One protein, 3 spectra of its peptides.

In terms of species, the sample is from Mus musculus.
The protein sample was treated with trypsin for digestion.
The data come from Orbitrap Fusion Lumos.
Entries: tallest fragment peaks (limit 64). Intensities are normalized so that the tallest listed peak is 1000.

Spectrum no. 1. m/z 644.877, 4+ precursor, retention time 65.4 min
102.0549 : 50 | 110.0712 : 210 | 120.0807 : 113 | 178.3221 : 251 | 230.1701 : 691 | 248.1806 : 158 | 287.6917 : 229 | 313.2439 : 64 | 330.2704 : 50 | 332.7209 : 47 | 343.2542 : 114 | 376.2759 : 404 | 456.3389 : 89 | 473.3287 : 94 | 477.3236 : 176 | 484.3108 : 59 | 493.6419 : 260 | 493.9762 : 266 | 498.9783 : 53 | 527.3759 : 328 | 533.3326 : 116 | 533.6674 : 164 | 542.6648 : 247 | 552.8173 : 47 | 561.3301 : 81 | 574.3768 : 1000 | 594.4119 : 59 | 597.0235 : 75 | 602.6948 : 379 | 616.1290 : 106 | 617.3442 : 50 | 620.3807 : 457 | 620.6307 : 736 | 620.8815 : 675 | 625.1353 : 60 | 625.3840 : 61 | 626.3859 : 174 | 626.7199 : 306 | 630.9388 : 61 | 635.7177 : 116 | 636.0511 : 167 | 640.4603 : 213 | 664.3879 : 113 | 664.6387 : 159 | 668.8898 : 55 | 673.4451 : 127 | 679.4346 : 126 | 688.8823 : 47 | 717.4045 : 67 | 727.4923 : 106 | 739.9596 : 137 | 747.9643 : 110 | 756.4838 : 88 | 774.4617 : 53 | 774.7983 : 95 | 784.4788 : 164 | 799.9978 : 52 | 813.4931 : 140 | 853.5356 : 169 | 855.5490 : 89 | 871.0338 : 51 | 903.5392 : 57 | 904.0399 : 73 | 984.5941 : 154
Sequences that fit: {"(tmt)-LLALSQEHK(tmt)FPT(ph)VPTK(tmt)": 0.99}
Ions assigned: immonium E = 102.0549 | immonium H = 110.0712 | immonium F = 120.0807 | cleaved tag = 230.1701 | y_3(2+) = 287.6917 | b_1 = 343.2542 | y_1 = 376.2759 | b_2 = 456.3389 | y_2 = 477.3236 | b_9(3+) = 493.6419 | b_9(3+)+i = 493.9762 | b_3 = 527.3759 | b_10(3+) = 542.6648 | b_8-NH3(2+) = 552.8173 | b_8(2+) = 561.3301 | y_3 = 574.3768 | y_11(3+) = 617.3442 | precursor-H3PO4(4+) = 620.3807 | precursor-H3PO4(4+)+i = 620.6307 | precursor-H3PO4(4+)+2i = 620.8815 | b_4 = 640.4603 | y_4 = 673.4451 | y_8-H3PO4(2+) = 679.4346 | b_5 = 727.4923 | b_9(2+) = 739.9596 | y_9-H3PO4(2+) = 747.9643 | y_5-H3PO4 = 756.4838 | b_10(2+) = 813.4931 | y_6-H3PO4 = 853.5356 | b_6 = 855.5490 | b_12-H3PO4(2+) = 903.5392 | b_12-H3PO4(2+)+i = 904.0399 | b_7 = 984.5941

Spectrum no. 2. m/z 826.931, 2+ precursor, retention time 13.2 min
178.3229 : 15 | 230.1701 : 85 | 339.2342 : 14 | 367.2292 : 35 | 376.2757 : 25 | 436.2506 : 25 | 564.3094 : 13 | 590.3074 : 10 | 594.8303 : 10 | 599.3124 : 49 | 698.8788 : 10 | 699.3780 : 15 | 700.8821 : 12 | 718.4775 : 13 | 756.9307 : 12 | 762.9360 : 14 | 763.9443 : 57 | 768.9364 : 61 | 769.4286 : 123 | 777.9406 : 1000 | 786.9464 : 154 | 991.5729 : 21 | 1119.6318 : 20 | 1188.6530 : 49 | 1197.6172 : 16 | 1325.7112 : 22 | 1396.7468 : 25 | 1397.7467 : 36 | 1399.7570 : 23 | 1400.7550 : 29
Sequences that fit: {"(tmt)-HS(ph)QGSEVSRK(tmt)": 0.99}
Ions assigned: cleaved tag = 230.1701 | a_1 = 339.2342 | b_1 = 367.2292 | y_1 = 376.2757 | b_2-H3PO4 = 436.2506 | b_3-H3PO4 = 564.3094 | b_9-H3PO4(2+) = 590.3074 | y_9-H3PO4(2+) = 594.8303 | y_4 = 718.4775 | precursor-H3PO4(2+) = 777.9406 | y_7 = 991.5729 | y_8 = 1119.6318 | y_9-H3PO4 = 1188.6530

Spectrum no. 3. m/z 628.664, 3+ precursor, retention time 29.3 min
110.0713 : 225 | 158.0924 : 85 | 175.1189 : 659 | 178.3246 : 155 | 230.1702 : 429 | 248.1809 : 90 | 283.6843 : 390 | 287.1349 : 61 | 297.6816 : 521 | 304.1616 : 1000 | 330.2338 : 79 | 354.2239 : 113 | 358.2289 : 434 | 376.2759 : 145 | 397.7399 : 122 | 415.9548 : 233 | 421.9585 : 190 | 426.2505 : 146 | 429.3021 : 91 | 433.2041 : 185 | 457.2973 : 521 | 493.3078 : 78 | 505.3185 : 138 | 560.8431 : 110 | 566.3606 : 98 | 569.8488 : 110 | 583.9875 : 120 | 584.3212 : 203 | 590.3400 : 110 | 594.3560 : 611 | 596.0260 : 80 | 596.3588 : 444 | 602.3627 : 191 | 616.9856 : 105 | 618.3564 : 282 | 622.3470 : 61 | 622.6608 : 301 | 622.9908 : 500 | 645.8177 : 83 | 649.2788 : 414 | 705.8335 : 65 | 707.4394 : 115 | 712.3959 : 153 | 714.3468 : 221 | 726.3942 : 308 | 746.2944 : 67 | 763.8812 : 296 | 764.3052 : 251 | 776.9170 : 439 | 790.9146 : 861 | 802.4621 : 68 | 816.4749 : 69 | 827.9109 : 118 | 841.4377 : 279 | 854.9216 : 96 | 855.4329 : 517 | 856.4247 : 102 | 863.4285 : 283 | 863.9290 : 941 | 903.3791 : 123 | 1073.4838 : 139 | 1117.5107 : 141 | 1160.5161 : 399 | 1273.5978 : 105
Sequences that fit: {"(tmt)-QVHISGIRDSEEER": 0.99}
Ions assigned: immonium H = 110.0713 | y_1-NH3 = 158.0924 | y_1 = 175.1189 | cleaved tag = 230.1702 | y_2-NH3 = 287.1349 | b_3(2+) = 297.6816 | y_2 = 304.1616 | a_1 = 330.2338 | b_4(2+) = 354.2239 | b_1 = 358.2289 | b_5(2+) = 397.7399 | b_6(2+) = 426.2505 | a_2 = 429.3021 | y_3 = 433.2041 | b_2 = 457.2973 | b_8(2+) = 560.8431 | a_3 = 566.3606 | b_3 = 594.3560 | b_9(2+) = 618.3564 | precursor-H2O(3+) = 622.6608 | precursor-NH3(3+) = 622.9908 | y_11(2+) = 645.8177 | y_5 = 649.2788 | y_12-NH3(2+) = 705.8335 | b_4 = 707.4394 | y_12(2+) = 714.3468 | b_11(2+) = 726.3942 | y_6-H2O = 746.2944 | y_13(2+) = 763.8812 | y_6 = 764.3052 | b_12(2+) = 790.9146 | b_13(2+) = 855.4329 | y_7-NH3 = 903.3791 | y_9-NH3 = 1073.4838 | y_10-NH3 = 1160.5161 | y_11-NH3 = 1273.5978

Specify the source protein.
Myomesin-1 (Myom1, Q62234).